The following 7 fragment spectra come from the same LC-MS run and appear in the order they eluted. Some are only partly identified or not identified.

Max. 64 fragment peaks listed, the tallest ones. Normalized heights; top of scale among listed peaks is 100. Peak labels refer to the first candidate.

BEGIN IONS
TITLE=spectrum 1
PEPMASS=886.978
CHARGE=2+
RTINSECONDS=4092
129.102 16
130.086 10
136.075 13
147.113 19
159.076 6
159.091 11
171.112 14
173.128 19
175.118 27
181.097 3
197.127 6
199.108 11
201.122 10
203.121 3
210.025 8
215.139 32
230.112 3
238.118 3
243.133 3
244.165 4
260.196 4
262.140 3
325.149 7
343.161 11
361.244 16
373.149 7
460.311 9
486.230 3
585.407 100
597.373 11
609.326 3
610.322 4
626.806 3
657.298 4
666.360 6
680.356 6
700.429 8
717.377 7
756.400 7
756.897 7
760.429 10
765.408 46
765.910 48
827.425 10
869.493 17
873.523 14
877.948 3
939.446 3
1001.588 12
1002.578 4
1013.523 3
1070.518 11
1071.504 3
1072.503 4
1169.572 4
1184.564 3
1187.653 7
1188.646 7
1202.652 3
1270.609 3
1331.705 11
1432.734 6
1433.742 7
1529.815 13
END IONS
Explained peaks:
- y1, 147.113
- y2, 260.196
- y3, 361.244
- y4, 460.311
- y5, 597.373
- y6, 760.429
- y7, 873.523
- y8, 1001.588
- y9, 1187.653
- y11, 1331.705
- y11^2+, 666.360
- y12, 1432.734
- y13, 1529.815
- y13^2+, 765.408
- b2, 243.133
- y1-H2O, 129.102
- y1-NH3, 130.086
- y13-H2O^2+, 756.400
- y13-NH3^2+, 756.897
- a2, 215.139
- precursor-NH3^2+, 877.948
- internal PTGS, 343.161
- internal PTGSWQ, 657.298
- imm Y, 136.075
- imm W, 159.091
- y13^2+ isotope, 765.910
- y12 isotope, 1433.742
Interpretation: EIPTGSWQLYHVTLK picked at isotope +1
P(correct): 99%
Runners-up: n/a
Mods: none
Theoretical neutral mass: 1770.9305 Da
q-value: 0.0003
Order taken from the database: E1-I2, G5-S6

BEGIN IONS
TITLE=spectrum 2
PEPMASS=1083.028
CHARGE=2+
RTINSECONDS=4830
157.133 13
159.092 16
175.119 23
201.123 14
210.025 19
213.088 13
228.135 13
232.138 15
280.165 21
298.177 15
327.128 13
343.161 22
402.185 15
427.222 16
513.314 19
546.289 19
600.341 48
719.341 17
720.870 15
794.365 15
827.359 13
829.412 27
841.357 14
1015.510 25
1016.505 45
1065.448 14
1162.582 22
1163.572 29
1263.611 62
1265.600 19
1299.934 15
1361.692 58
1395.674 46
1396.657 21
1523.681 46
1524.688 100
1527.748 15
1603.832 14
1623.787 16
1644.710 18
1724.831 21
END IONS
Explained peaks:
- y1, 175.119
- y2, 232.138
- y5, 513.314
- y6, 600.341
- y8, 829.412
- y10, 1015.510
- y11, 1162.582
- y12, 1263.611
- b2, 228.135
- b3, 343.161
- internal PTV-H2O, 280.165
- internal PTV, 298.177
- internal NDP, 327.128
- y10 isotope, 1016.505
Interpretation: INDPTVEMTFSVNDSPLAGR picked at isotope +2
P(correct): 90%
Runners-up: INDPTVEMTFSVN(+0.98)DSPLAGR picked at isotope +1 (10%)
The 1 Da shift has two readings: isotope or deamidation.
Mods: none
Theoretical neutral mass: 2162.0314 Da
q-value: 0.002
Order taken from the database: I1-N2, P4-M8, S11-V12, N13-D14, P16-A18

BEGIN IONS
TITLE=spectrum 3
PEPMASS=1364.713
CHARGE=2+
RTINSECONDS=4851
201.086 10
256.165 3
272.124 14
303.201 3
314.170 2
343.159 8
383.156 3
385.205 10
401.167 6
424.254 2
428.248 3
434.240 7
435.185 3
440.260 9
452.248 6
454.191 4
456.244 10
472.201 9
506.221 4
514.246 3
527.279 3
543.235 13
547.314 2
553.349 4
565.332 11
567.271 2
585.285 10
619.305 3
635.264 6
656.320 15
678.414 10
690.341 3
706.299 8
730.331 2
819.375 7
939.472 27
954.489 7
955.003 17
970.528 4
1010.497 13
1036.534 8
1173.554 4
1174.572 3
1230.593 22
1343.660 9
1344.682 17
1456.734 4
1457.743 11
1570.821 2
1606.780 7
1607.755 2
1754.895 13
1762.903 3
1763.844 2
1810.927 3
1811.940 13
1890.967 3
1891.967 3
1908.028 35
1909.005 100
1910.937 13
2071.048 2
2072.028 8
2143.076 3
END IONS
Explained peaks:
- y3, 303.201
- y4, 440.260
- y5, 553.349
- y8, 939.472
- y9, 1010.497
- y10, 1173.554
- y11, 1230.593
- y12, 1343.660
- y13, 1456.734
- y17, 1810.927
- y18, 1908.028
- y18^2+, 954.489
- y19, 2071.048
- b3, 256.165
- b4, 385.205
- b5, 456.244
- b6, 585.285
- b7, 656.320
- b8, 819.375
- y18-NH3, 1890.967
- b6-H2O, 567.271
- a5, 428.248
- internal AEA, 272.124
- internal IAE, 314.170
- internal AEAE, 401.167
- internal AEAY, 435.185
- internal PGPSL, 452.248
- internal PGPSLI, 565.332
- y13 isotope, 1457.743
- y17 isotope, 1811.940
- y18-NH3 isotope, 1891.967
Interpretation: AIAEAEAYPGPSLIIGYAPC(+57.02)ELHGVK picked at isotope +2
P(correct): 90%
Runners-up: n/a
Mods: carbamidomethylation on C20
Theoretical neutral mass: 2725.3785 Da
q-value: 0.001
Order taken from the database: A1-A3, G10-L13, P19-E21, G24-K26

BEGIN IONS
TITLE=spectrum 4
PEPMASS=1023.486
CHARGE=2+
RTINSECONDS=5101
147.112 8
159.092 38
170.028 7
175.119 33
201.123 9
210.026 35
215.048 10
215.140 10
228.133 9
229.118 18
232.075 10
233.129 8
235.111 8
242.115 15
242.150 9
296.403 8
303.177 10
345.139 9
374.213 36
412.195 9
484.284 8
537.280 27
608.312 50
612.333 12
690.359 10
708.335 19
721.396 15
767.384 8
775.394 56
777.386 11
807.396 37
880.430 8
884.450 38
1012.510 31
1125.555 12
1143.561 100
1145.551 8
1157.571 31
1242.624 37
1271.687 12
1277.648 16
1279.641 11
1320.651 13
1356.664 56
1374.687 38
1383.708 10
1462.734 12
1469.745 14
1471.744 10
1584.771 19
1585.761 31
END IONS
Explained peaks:
- y1, 175.119
- y2, 303.177
- y3, 374.213
- y4, 537.280
- y5, 608.312
- y6, 721.396
- y7, 884.450
- y8, 1012.510
- y9, 1143.561
- y10, 1242.624
- y11, 1356.664
- y12, 1469.745
- y13, 1584.771
- b2, 232.075
- internal DL-CO, 201.123
- internal LN, 228.133
- internal DL, 229.118
- internal TQD, 345.139
- y13 isotope, 1585.761
Interpretation: AC(+57.02)TQDLNVMQYIAYAQR picked at isotope +1
P(correct): 99%
Runners-up: n/a
Mods: carbamidomethylation on C2
Theoretical neutral mass: 2043.9506 Da
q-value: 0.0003
Order taken from the database: A1-C2, T3-Q4

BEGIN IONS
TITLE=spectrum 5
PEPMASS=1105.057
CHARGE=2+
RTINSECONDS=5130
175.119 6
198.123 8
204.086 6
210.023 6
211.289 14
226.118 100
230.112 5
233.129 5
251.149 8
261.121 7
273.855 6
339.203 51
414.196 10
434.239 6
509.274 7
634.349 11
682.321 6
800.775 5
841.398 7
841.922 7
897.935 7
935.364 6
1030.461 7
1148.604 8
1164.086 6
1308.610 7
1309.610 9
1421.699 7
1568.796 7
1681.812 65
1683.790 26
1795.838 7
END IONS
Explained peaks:
- y3, 434.239
- y5, 634.349
- y10, 1148.604
- y11, 1308.610
- y12, 1421.699
- y14, 1681.812
- y14^2+, 841.398
- y15^2+, 897.935
- b4, 414.196
- b5-H2O, 509.274
- internal PQL, 339.203
- y11 isotope, 1309.610
Interpretation: STPQLPYLC(+57.02)GEQTVSITWK picked at isotope +1
P(correct): 90%
Runners-up: n/a
Mods: carbamidomethylation on C9
Theoretical neutral mass: 2207.0933 Da
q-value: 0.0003
Order taken from the database: S1-Q4, P6-Y7, G10-V14, S15-I16, T17-K19

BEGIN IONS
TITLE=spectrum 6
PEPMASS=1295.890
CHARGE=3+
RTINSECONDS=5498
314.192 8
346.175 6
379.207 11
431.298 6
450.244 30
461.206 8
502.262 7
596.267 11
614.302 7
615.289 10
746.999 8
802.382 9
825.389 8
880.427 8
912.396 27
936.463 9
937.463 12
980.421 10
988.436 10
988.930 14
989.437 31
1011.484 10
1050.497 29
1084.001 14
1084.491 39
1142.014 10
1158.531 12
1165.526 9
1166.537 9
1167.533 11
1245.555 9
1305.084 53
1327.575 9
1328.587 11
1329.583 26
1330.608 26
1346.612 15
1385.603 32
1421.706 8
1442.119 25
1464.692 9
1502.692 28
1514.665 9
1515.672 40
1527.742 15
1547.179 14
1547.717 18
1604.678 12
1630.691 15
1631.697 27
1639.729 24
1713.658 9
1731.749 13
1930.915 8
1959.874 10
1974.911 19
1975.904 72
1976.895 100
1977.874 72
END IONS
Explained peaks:
- y8, 912.396
- y9, 1011.484
- y10, 1158.531
- y11, 1245.555
- y12, 1346.612
- y14, 1502.692
- y15, 1639.729
- y20^2+, 1084.001
- y24^2+, 1305.084
- y26^2+, 1442.119
- y28^2+, 1547.179
- y12-H2O, 1328.587
- y12-NH3, 1329.583
- b32-H2O^2+, 1630.691
Interpretation: SGC(+57.02)NGDSGGPLNC(+57.02)PTEDGGWQVHGVTSFVSAFGC(+57.02)NTR picked at isotope +1
P(correct): 65%
Runners-up: SGC(+57.02)N(+0.98)GDSGGPLNC(+57.02)PTEDGGWQVHGVTSFVSAFGC(+57.02)NTR (25%)
The 1 Da shift has two readings: isotope or deamidation.

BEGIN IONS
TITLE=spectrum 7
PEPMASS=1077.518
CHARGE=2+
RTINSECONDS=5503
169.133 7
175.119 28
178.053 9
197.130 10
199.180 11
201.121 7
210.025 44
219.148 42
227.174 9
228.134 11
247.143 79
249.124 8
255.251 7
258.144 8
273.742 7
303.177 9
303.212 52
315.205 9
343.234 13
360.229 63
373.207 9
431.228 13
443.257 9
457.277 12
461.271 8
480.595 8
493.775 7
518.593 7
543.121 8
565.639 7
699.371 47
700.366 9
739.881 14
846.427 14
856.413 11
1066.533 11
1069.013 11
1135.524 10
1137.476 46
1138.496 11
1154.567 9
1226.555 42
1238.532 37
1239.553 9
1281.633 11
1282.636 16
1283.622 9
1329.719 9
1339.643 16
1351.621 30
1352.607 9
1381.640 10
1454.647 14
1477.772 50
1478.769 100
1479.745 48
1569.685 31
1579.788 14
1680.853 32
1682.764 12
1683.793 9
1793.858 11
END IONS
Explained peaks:
- y1, 175.119
- y2, 303.212
- y7, 846.427
- y9, 1066.533
- y10, 1226.555
- y11, 1339.643
- y13, 1569.685
- y14, 1682.764
- b7, 699.371
- b13, 1454.647
Interpretation: GVSNLLDDIC(+57.02)GYFPSPDKR picked at isotope +1
P(correct): 70%
Runners-up: GVSN(+0.98)LLDDIC(+57.02)GYFPSPDKR (30%)
The 1 Da shift has two readings: isotope or deamidation.

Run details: The study compares short-read, long-read and hybrid metagenomic assemblies for gene and protein prediction. For one human fecal sample from a healthy volunteer, metatranscriptomic and metaproteomic data were used to check the metagenome-based protein predictions. The single metaproteomic run is searched against the predicted protein databases. Recorded for this sample: organism: human gut metagenome; material: feces; clinical group: healthy; extract: protein fraction from sequential DNA/RNA/protein extraction, in-gel tryptic digest. Enzyme used for proteolysis: trypsin. The measurements were made on Q Exactive HF.